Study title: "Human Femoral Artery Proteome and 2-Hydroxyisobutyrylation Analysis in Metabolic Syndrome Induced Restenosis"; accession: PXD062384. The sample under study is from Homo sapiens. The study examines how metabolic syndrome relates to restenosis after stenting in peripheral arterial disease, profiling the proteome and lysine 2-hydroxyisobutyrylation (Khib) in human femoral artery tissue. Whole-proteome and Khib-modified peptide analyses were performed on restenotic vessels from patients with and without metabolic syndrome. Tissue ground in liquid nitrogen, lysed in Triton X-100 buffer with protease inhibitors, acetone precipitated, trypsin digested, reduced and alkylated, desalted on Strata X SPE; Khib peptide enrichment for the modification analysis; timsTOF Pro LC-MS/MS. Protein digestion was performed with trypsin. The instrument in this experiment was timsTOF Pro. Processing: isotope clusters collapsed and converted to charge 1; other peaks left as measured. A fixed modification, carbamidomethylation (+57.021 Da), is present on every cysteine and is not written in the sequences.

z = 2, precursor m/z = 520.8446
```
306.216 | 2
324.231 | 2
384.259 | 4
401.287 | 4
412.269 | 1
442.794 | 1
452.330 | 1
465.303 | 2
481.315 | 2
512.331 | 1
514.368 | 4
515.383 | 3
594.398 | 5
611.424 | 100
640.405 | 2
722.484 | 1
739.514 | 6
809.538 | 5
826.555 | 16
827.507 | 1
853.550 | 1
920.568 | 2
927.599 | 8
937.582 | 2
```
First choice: LTSKPIILR
Reliability: firm
Modified residues: none
Calculated monoisotopic mass: 1039.6754 Da
Protein's organism: Homo sapiens
Peptide ends: one end was not made by the enzyme
Stretches of unproven order: I7-R9
Labelled peaks:
y5(2+): 306.22
y3-NH3: 384.26
y3: 401.29
prec-NH3(2+): 512.33
y4: 514.37
y5-NH3: 594.40
y5: 611.42
b6: 640.41
y6-NH3: 722.48
y6: 739.51
y7: 826.56
y8: 927.60